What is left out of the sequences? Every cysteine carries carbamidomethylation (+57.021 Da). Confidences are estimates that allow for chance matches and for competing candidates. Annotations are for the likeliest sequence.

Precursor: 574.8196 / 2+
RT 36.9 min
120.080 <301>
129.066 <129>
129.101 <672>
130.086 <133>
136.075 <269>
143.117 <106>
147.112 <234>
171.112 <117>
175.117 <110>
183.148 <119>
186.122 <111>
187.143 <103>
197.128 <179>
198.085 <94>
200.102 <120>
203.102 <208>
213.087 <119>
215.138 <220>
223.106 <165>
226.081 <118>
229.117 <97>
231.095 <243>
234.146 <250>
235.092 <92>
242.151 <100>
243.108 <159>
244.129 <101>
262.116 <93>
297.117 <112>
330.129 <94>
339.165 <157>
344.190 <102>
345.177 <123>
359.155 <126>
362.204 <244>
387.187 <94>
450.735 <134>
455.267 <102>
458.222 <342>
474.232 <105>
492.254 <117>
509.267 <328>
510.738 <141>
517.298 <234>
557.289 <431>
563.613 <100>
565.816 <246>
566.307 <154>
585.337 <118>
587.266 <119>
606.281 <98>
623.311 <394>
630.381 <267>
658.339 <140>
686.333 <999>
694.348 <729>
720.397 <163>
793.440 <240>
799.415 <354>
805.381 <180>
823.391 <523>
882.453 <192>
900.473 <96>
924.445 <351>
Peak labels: 129.101 (y1-18); 130.086 (y1-17); 136.075 (Imm-Y); 147.112 (y1); 226.081 (b2-17); 243.108 (b2); 339.165 (b3-17); 387.187 (y3-17); 517.298 (y4); 565.816 (precursor-18^2); 566.307 (precursor-17^2); 630.381 (y5); 793.440 (y6)
Candidates, best first:
#1 QNLYLLQEK: almost certain, 99%
PTMs: none; Elemental formula: C52H85N13O16; Monoisotopic mass: 1147.6237 Da; Mass error: +0.8 ppm; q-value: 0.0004; Taxon: Caenorhabditis elegans; Neutral mass: 1147.625 Da; Order not shown by the fragments: Q1-N2, L6-E8

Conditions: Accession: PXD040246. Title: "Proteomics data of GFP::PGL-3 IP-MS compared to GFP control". The sample was prepared from Caenorhabditis elegans. Enzymatic digestion was performed using trypsin. Spectra were recorded on Orbitrap Exploris 480 using HCD fragmentation.